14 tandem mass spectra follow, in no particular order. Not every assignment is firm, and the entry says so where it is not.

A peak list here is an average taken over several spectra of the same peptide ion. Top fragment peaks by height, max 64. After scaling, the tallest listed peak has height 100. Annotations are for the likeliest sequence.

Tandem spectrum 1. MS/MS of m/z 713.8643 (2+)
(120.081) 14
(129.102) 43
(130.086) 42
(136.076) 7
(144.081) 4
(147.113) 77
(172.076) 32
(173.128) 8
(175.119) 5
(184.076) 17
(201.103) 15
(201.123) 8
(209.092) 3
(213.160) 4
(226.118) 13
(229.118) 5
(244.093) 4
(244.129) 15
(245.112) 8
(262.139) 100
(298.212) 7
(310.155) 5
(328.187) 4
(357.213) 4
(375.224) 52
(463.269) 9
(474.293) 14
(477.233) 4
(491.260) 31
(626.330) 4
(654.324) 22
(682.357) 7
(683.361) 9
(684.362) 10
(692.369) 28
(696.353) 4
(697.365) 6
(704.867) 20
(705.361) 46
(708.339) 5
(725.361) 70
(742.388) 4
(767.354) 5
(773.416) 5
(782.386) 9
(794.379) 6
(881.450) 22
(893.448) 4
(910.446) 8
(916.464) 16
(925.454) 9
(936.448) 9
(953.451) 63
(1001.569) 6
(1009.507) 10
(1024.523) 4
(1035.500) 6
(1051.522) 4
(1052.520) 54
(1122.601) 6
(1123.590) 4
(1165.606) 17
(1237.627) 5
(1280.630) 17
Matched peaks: 147.113 [y1], 262.139 [y2], 953.451 [y8], 477.233 [y8^2], 1052.520 [y9], 1165.606 [b10], 1280.630 [b11], 129.102 [y1-18], 130.086 [y1-17], 244.129 [y2-18], 245.112 [y2-17], 936.448 [y8-17], 1035.500 [y9-17], 704.867 [precursor-18^2], 705.361 [precursor-17^2], 173.128 [internal VT-28], 201.123 [internal VT], 213.160 [internal IV], 244.093 [internal NE], 120.081 [imm. F]
Best candidate: FNIVTINEFSDK
Probability correct: 90%

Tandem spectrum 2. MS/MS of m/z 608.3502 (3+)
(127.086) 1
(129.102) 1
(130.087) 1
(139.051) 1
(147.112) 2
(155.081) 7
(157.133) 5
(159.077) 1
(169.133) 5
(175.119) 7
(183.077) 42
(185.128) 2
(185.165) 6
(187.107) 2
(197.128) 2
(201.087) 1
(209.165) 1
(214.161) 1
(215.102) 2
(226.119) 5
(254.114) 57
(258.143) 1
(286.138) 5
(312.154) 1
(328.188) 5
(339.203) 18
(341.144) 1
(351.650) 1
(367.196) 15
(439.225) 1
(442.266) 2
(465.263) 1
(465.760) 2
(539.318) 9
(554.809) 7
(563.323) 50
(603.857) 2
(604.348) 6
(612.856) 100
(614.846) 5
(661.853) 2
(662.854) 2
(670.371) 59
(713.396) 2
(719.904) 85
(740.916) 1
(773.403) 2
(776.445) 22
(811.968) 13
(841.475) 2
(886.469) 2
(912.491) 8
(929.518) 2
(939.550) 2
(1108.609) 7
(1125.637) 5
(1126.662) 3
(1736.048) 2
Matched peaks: 147.112 [y1], 612.856 [y9^2], 670.371 [y10^2], 719.904 [y11^2], 776.445 [y12^2], 811.968 [y13^2], 129.102 [y1-18], 130.087 [y1-17], 604.348 [y9-17^2], 661.853 [y10-17^2], 157.133 [internal AL-28], 185.128 [internal AL], 187.107 [internal VD-28], 215.102 [internal VD], 328.188 [internal LVD]
Best candidate: VTALVDMYPRVFRKK
Probability correct: 90%

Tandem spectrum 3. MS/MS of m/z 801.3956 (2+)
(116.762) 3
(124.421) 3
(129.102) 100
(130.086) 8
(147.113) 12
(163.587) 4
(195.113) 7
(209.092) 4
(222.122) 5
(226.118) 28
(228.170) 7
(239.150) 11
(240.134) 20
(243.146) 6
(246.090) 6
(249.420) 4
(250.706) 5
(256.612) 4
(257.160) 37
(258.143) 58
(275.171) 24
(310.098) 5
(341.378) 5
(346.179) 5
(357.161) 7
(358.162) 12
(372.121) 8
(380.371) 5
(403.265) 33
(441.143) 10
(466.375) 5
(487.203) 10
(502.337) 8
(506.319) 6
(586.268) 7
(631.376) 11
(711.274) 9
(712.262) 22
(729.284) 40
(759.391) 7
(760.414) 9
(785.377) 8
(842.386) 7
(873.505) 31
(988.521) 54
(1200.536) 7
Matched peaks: 147.113 [y1], 275.171 [y2], 403.265 [y3], 502.337 [y4], 631.376 [y5], 760.414 [y6], 873.505 [y7], 988.521 [y8], 372.121 [b3], 729.284 [b6], 842.386 [b7], 129.102 [y1-18], 130.086 [y1-17], 257.160 [y2-18], 258.143 [y2-17], 711.274 [b6-18], 712.262 [b6-17], 228.170 [internal VK], 243.146 [internal NK], 246.090 [internal MN], 358.162 [internal DLE], 487.203 [internal DLEE]
Best candidate: Q[Gln->pyro-Glu]EMNKDLEEVKQK
Probability correct: 99%

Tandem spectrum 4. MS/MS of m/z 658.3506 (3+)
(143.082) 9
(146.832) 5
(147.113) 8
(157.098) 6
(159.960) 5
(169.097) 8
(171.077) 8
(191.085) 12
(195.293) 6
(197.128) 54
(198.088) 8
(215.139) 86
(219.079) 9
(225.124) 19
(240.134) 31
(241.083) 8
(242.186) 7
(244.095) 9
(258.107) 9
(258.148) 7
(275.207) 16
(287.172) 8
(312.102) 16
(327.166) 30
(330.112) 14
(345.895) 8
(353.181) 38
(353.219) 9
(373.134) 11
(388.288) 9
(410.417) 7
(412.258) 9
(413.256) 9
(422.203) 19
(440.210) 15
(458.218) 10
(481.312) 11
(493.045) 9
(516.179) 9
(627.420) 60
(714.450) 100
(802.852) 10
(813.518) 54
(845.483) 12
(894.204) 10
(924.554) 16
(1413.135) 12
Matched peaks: 147.113 [y1], 275.207 [y2], 388.288 [y3], 627.420 [y6], 714.450 [y7], 813.518 [y8], 458.218 [b4], 225.124 [b2-18], 353.181 [b3-18], 440.210 [b4-18], 215.139 [a2], 143.082 [internal AA], 169.097 [internal PA], 191.085 [internal SM-28], 219.079 [internal SM], 240.134 [internal PAA], 242.186 [internal LK], 244.095 [internal DQ], 258.107 [internal QE], 258.148 [internal EK], 327.166 [internal SPAA], 353.219 [internal PAAL], 373.134 [internal DQE], 412.258 [internal KVSP], 481.312 [internal PAALK]
Best candidate: ELQSMADQEKVSPAALKK
Probability correct: 90%

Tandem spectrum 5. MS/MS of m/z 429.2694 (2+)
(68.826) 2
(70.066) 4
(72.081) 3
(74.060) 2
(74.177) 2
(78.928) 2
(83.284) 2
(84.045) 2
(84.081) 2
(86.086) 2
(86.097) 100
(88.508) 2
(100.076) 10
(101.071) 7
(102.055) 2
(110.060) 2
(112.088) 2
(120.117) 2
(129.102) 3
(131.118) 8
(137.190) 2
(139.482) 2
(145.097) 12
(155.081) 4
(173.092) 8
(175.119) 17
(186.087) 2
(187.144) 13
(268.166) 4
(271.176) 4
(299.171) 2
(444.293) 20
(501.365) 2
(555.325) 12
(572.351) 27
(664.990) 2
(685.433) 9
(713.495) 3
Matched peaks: 175.119 [y1], 444.293 [y3], 572.351 [y4], 685.433 [y5], 173.092 [b2], 271.176 [y2-17], 555.325 [y4-17], 155.081 [b2-18], 268.166 [b3-18], 145.097 [a2], 74.060 [imm. T], 84.045 [imm. Q-17], 86.097 [imm. L/I], 101.071 [imm. Q], 112.088 [imm. R-17]
Best candidate: ATLQRLR
Probability correct: 50%
Not ruled out: TALQRLR [25%]
More than one peptide fits the precursor and some of the fragments.

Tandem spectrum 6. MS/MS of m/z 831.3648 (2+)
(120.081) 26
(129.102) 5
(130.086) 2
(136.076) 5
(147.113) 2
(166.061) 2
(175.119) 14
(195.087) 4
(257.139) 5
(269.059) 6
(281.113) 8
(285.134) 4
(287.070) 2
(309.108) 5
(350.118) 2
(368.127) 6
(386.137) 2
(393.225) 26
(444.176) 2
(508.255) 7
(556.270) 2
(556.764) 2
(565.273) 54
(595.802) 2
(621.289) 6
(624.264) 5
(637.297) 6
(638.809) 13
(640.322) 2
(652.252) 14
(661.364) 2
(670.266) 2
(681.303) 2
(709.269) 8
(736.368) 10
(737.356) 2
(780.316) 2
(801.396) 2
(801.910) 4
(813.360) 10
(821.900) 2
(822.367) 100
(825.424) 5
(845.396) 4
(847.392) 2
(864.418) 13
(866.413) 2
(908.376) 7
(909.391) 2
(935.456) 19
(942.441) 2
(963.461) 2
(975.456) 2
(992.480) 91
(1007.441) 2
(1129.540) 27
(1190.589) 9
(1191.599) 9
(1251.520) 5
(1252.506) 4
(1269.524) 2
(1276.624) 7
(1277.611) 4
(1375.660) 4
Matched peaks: 175.119 [y1], 736.368 [y6], 864.418 [y7], 992.480 [y8], 1129.540 [y9], 565.273 [y9^2], 847.392 [y7-17], 975.456 [y8-17], 556.270 [y9-18^2], 556.764 [y9-17^2], 621.289 [y10-17^2], 386.137 [b3-18], 822.367 [precursor-18^2], 136.076 [imm. Y]
Best candidate: Q[Gln->pyro-Glu]YEEHQQATEM[Oxidation]LR
Probability correct: 90%

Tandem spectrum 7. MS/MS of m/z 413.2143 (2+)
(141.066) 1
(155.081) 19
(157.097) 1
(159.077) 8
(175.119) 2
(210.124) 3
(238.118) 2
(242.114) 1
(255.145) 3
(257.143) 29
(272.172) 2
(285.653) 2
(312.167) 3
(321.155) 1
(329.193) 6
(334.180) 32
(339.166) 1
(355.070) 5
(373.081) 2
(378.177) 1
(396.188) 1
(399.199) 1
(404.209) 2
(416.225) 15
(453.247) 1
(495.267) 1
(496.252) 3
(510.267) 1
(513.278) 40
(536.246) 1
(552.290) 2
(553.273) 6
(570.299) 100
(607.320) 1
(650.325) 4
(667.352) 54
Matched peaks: 175.119 [y1], 272.172 [y2], 329.193 [y3], 416.225 [y4], 513.278 [y5], 257.143 [y5^2], 570.299 [y6], 285.653 [y6^2], 667.352 [y7], 334.180 [y7^2], 159.077 [b2], 255.145 [y2-17], 312.167 [y3-17], 399.199 [y4-17], 495.267 [y5-18], 496.252 [y5-17], 552.290 [y6-18], 553.273 [y6-17], 650.325 [y7-17], 141.066 [b2-18], 238.118 [b3-18], 536.246 [b7-18], 404.209 [precursor-18^2], 155.081 [internal PG], 242.114 [internal GPS], 339.166 [internal PGPS], 396.188 [internal PGPSG]
Best candidate: GTPGPSGPR
Probability correct: 99%

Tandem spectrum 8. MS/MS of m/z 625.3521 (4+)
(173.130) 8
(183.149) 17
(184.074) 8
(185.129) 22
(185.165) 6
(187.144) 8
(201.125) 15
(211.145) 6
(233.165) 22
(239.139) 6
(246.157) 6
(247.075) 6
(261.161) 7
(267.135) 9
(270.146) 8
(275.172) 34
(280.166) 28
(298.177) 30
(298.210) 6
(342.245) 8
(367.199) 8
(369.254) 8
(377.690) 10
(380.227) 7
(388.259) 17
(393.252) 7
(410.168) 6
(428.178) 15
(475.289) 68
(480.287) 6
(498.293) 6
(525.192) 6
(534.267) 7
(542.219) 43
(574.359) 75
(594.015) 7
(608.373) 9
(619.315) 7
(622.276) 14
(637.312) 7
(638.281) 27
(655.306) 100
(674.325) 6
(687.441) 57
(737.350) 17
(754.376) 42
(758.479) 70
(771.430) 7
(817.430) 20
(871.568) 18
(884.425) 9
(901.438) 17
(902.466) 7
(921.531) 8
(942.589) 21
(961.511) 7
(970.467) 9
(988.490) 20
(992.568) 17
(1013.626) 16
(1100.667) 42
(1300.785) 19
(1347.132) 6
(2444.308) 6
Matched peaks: 275.172 [y3], 388.259 [y4], 475.289 [y5], 574.359 [y6], 687.441 [y7], 758.479 [y8], 871.568 [y9], 942.589 [y10], 1013.626 [y11], 1100.667 [y12], 1300.785 [y14], 428.178 [b4], 542.219 [b5], 655.306 [b6], 754.376 [b7], 901.438 [b8], 988.490 [b9], 201.125 [y2-17], 410.168 [b4-18], 525.192 [b5-17], 638.281 [b6-17], 737.350 [b7-17], 884.425 [b8-17], 970.467 [b9-18], 183.149 [internal PL-28], 185.129 [internal AL], 211.145 [internal PL], 280.166 [internal SPL-18], 298.177 [internal SPL], 298.210 [internal LAI], 369.254 [internal ALAI], 498.293 [internal PLSIS]
Best candidate: NPDTNIVFSPLSISAALAIVSLGAK
Probability correct: 50%
Not ruled out: NPDTNIVFSPLSISAALALVSLGAK [50%]
The sequence fits with Ile and with Leu.

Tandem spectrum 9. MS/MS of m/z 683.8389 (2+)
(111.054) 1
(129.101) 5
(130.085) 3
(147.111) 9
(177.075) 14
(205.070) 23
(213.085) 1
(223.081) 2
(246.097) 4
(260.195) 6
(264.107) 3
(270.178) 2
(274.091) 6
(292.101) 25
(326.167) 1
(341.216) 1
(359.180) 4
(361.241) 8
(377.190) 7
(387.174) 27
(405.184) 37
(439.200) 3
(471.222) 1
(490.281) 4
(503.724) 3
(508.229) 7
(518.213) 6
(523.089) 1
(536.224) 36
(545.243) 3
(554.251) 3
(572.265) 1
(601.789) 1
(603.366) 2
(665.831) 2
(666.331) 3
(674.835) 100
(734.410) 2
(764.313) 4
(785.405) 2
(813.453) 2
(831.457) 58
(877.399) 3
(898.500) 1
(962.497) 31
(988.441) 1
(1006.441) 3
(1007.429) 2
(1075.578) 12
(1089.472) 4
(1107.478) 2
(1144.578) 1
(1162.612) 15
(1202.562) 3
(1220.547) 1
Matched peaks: 962.497 [y9], 1075.578 [y10], 1162.612 [y11], 205.070 [b2], 292.101 [b3], 405.184 [b4], 1006.441 [b9], 274.091 [b3-18], 387.174 [b4-18], 988.441 [b9-18], 1144.578 [b11-18], 177.075 [a2], 264.107 [a3], 377.190 [a4], 674.835 [precursor-18^2], 270.178 [internal IVG], 1007.429 [b9+i]
Best candidate: GM[Oxidation]SLC[Carbamidomethyl]QTVIVGSV
Probability correct: 90%

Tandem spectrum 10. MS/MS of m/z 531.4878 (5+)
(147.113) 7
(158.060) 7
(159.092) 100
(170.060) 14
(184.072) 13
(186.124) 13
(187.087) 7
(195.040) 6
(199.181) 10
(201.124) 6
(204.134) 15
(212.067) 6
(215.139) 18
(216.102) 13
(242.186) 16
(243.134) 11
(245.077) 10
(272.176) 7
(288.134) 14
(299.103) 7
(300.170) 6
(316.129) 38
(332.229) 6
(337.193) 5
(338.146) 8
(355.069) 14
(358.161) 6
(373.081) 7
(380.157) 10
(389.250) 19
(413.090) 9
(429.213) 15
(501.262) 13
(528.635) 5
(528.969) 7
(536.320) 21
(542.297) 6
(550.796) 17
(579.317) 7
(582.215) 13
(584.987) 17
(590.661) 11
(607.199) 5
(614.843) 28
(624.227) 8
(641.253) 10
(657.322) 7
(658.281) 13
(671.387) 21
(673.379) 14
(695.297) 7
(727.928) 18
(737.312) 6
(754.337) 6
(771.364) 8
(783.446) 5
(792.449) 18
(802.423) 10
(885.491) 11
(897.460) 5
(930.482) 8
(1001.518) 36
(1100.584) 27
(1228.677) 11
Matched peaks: 147.113 [y1], 204.134 [y2], 332.229 [y3], 389.250 [y4], 536.320 [y5], 673.379 [y6], 337.193 [y6^2], 802.423 [y7], 930.482 [y8], 1001.518 [y9], 501.262 [y9^2], 1100.584 [y10], 550.796 [y10^2], 1228.677 [y11], 614.843 [y11^2], 671.387 [y12^2], 727.928 [y13^2], 792.449 [y14^2], 528.635 [y14^3], 885.491 [y15^2], 590.661 [y15^3], 658.281 [b6], 771.364 [b7], 186.124 [y2-18], 783.446 [y14-18^2], 212.067 [b2-17], 641.253 [b6-17], 754.337 [b7-17], 215.139 [internal EI-28], 242.186 [internal LK], 243.134 [internal EI], 245.077 [internal ED], 272.176 [internal IW-28], 288.134 [internal WE-28], 300.170 [internal IW], 316.129 [internal WE], 358.161 [internal EDL], 429.213 [internal IWE], 542.297 [internal LIWE], 159.092 [imm. W], 528.969 [y14^3+i]
Best candidate: NNGKEDLIWEILKVAQEHFGKGK
Probability correct: 99%

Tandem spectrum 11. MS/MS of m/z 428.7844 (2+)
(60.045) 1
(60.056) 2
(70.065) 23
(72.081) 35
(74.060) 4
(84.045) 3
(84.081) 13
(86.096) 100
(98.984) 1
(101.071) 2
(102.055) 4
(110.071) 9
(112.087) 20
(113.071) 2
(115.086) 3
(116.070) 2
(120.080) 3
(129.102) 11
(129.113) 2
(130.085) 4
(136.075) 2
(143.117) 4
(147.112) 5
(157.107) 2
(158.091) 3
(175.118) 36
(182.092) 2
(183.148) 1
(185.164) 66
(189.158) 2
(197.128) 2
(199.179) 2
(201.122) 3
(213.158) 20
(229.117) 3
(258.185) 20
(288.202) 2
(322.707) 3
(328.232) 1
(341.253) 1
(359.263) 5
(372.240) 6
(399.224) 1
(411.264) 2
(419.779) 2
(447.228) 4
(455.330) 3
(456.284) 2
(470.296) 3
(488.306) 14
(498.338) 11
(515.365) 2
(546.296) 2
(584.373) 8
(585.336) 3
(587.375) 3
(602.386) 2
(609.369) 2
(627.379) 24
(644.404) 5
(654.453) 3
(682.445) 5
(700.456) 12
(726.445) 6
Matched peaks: -
Best candidate: no reliable match

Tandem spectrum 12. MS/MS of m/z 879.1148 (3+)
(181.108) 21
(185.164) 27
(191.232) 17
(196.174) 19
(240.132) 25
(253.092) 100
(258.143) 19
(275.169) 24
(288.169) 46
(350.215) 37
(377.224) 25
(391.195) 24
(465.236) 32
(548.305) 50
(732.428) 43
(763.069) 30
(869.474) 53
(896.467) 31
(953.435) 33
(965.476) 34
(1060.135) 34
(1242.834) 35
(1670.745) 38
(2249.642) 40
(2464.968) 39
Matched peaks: 275.169 [y2], 548.305 [y5], 732.428 [y7], 869.474 [y8], 350.215 [b3], 465.236 [b4], 896.467 [b8], 258.143 [y2-17], 185.164 [a2]
Best candidate: VIHDNFGIVEGHM[Oxidation]TTVHAITATQK
Probability correct: 90%

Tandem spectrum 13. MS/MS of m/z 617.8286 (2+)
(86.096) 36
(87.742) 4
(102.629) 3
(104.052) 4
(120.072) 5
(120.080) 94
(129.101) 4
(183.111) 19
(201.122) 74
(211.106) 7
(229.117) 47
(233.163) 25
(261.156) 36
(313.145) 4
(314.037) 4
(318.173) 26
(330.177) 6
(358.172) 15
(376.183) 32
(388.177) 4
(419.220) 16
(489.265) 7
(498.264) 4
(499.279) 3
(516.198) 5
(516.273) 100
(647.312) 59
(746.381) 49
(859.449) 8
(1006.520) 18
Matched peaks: 261.156 [y3], 318.173 [y4], 419.220 [y5], 516.273 [y6], 647.312 [y7], 746.381 [y8], 859.449 [y9], 1006.520 [y10], 229.117 [b2], 376.183 [b3], 489.265 [b4], 129.101 [y1-18], 498.264 [y6-18], 211.106 [b2-18], 358.172 [b3-18], 201.122 [a2], 313.145 [internal PTGG], 86.096 [imm. L/I], 104.052 [imm. M], 120.080 [imm. F]
Best candidate: DIFLVMPTGGGK
Probability correct: 99%

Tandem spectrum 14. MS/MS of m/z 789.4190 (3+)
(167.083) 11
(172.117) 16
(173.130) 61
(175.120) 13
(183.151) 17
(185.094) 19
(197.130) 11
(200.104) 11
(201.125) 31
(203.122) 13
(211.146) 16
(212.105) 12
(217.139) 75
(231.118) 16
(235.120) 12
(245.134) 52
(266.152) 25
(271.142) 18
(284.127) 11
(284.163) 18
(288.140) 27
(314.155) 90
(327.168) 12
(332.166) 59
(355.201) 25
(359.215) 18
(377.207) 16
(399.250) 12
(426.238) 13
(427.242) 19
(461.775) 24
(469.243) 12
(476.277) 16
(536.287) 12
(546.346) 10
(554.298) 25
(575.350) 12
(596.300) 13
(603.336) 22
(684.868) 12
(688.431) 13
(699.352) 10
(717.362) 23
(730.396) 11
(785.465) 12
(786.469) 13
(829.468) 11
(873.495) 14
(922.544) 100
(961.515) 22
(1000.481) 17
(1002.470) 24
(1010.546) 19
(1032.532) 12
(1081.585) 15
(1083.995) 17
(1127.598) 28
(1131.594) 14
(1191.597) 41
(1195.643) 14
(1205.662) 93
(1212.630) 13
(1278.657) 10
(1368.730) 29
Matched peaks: 377.207 [y3], 476.277 [y4], 575.350 [y5], 688.431 [y6], 922.544 [y8], 461.775 [y8^2], 1205.662 [y11], 603.336 [y11^2], 1368.730 [y12], 684.868 [y12^2], 961.515 [y18^2], 245.134 [b2], 332.166 [b3], 314.155 [b3-18], 427.242 [b4-18], 217.139 [a2], 167.083 [internal PS-18], 173.130 [internal LS-28], 183.151 [internal LP-28], 185.094 [internal PS], 200.104 [internal AQ], 201.125 [internal LS], 211.146 [internal LP], 235.120 [internal PH], 266.152 [internal PSV-18], 271.142 [internal AAQ], 284.127 [internal PAD], 284.163 [internal PSV], 355.201 [internal PSVA], 426.238 [internal PSVAA], 546.346 [internal PHLVV], 554.298 [internal PSVAAQ]
Best candidate: MLSLPSVAAQYPADPHLVVTEK
Probability correct: 90%

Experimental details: The sample under study is from Mus musculus. These are HCD spectra.